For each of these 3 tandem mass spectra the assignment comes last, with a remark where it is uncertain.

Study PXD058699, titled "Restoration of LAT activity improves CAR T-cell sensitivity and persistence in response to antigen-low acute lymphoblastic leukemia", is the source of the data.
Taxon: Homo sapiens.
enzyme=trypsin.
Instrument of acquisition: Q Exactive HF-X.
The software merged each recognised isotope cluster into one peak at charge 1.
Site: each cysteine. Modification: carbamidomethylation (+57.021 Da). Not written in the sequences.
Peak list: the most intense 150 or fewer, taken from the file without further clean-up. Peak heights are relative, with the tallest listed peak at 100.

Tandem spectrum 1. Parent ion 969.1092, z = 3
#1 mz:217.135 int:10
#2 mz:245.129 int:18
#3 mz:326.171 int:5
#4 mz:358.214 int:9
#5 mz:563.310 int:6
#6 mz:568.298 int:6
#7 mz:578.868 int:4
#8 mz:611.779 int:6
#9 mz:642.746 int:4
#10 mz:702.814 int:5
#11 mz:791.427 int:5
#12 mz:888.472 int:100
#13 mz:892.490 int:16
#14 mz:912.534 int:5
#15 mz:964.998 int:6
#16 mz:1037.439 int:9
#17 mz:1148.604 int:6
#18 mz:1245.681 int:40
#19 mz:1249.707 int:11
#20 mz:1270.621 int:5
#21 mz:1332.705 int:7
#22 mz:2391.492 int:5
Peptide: VSTTTDS[+79.9663]PVS[+79.9663]PAQAASPFIPLDELSSK
Match probability: 0.35
Alternatives: VS[+79.9663]TTTDSPVS[+79.9663]PAQAASPFIPLDELSSK (confidence 0.10); VS[+79.9663]TTTDS[+79.9663]PVSPAQAASPFIPLDELSSK (confidence 0.05); VSTT[+79.9663]TDSPVS[+79.9663]PAQAASPFIPLDELSSK (confidence 0.05)
Precursor neutral mass: 2904.306 Da
Assigned peaks for the leading candidate: 563.310 (y5) | 791.427 (y7) | 888.472 (y8) | 1148.604 (y10) | 1245.681 (y11) | 1332.705 (y12) | 1037.439 (b10-H3PO4) | 217.135 (internal-PF-CO) | 245.129 (internal-PF) | 326.171 (internal-PLD) | 358.214 (internal-PFI) | 568.298 (internal-PLDEL)

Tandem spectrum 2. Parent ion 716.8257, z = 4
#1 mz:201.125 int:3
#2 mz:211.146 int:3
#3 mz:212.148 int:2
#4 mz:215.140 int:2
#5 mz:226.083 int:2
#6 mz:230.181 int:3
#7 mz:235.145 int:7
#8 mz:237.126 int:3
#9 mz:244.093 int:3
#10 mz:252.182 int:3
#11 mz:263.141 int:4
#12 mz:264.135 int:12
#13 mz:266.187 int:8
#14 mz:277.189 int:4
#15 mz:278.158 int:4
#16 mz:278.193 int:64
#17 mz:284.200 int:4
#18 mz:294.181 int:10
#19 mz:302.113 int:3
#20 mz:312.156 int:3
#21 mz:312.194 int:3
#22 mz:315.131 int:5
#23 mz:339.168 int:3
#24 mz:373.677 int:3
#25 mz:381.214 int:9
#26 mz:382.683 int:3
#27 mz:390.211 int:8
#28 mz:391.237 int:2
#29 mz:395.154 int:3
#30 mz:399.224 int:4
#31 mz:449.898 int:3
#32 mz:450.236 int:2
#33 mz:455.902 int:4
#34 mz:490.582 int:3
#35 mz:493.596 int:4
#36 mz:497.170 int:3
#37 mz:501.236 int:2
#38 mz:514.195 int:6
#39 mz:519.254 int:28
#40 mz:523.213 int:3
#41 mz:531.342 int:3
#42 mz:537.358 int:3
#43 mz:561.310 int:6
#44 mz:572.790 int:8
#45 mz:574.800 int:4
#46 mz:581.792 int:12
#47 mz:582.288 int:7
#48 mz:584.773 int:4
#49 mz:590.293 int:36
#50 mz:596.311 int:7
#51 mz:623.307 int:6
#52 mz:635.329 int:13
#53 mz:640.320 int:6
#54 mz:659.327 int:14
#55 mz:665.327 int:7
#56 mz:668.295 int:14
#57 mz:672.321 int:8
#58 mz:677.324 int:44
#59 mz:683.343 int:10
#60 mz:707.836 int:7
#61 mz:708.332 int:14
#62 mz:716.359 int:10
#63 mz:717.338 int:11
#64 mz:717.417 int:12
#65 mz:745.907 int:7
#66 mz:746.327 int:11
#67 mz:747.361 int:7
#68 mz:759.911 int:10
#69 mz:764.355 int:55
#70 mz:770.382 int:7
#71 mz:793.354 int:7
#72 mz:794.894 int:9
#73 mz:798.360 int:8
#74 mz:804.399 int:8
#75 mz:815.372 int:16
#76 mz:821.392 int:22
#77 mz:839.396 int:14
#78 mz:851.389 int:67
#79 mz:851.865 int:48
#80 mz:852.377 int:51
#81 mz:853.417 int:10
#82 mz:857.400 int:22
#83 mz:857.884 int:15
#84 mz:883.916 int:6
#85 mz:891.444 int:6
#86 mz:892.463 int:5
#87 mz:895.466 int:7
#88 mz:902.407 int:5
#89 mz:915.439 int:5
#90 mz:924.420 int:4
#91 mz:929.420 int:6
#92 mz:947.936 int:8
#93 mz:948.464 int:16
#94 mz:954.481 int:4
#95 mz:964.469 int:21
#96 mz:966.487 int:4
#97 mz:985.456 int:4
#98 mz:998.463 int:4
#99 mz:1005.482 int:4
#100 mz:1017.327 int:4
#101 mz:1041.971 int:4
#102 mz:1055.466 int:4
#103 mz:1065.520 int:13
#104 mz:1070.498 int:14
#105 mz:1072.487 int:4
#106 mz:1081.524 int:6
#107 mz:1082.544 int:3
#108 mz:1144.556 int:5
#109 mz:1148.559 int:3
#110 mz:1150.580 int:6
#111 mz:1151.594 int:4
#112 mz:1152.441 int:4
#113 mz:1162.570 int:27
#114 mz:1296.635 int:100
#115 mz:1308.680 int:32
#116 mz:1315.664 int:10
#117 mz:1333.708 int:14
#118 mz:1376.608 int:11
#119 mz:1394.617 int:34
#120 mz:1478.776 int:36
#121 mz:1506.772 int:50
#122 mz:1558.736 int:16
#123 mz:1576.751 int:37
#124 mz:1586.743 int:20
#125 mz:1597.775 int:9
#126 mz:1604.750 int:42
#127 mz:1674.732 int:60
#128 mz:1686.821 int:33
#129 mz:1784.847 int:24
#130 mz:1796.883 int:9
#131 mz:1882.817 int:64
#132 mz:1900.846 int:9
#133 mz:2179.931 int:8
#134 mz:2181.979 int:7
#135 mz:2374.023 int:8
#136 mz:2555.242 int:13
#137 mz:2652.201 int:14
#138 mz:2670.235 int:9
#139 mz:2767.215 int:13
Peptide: LREQGTESRSS[+79.9663]T[+79.9663]PLPTISSSAENTR
Match probability: 0.30
Alternatives: LREQGT[+79.9663]ESRSST[+79.9663]PLPTISSSAENTR (confidence 0.10); LREQGTES[+79.9663]RSST[+79.9663]PLPTISSSAENTR (confidence 0.10); LREQGTESRS[+79.9663]ST[+79.9663]PLPTISSSAENTR (confidence 0.10)
Precursor neutral mass: 2863.274 Da
Assigned peaks for the leading candidate: 390.211 (y3) | 519.254 (y4) | 590.293 (y5) | 677.324 (y6) | 339.168 (y6++) | 764.355 (y7) | 382.683 (y7++) | 851.389 (y8) | 964.469 (y9) | 1065.520 (y10) | 1162.570 (y11) | 581.792 (y11++) | 2179.931 (y19) | 572.790 (b10++) | 851.865 (b14++) | 373.677 (y7-H2O++) | 252.182 (b2-H2O) | 1394.617 (b12-H3PO4) | 1604.750 (b14-H3PO4) | 1882.817 (b16-H2O) | 1041.971 (b18-H2O++) | 294.181 (internal-LPT-H2O) | 312.194 (internal-LPT) | 315.131 (internal-EQG) | 399.224 (internal-PTIS)

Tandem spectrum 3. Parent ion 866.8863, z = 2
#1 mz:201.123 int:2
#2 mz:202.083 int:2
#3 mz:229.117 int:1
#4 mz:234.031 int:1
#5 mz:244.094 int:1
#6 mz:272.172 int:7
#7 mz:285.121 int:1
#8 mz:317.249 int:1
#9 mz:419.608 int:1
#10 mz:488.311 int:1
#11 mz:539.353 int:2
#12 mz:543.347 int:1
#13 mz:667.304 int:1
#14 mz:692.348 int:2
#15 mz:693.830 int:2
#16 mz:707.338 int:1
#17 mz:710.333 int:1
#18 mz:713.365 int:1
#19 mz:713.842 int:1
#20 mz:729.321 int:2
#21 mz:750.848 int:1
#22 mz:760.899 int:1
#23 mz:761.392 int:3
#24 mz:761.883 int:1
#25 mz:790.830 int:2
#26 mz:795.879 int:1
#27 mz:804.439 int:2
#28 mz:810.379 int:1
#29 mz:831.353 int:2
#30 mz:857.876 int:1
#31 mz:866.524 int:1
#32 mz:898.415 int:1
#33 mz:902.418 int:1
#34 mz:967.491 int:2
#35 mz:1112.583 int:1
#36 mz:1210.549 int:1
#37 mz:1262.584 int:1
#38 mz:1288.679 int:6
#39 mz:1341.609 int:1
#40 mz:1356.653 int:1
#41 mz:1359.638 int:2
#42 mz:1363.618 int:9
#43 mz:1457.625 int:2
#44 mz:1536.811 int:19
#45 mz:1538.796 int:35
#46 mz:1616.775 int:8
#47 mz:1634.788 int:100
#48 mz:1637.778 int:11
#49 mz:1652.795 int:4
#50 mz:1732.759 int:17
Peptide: SGSDAGEARPPTPAS[+79.9663]PR
Match probability: 0.45
Alternatives: SGSDAGEARPPT[+79.9663]PASPR (confidence 0.15)
Precursor neutral mass: 1731.758 Da
Assigned peaks for the leading candidate: 272.172 (y2) | 902.418 (y8) | 693.830 (y13++) | 831.353 (b9) | 804.439 (y8-H3PO4) | 1288.679 (y13-H3PO4) | 1363.618 (b15-H3PO4) | 857.876 (precursor-H2O++) | 1732.759 (precursor)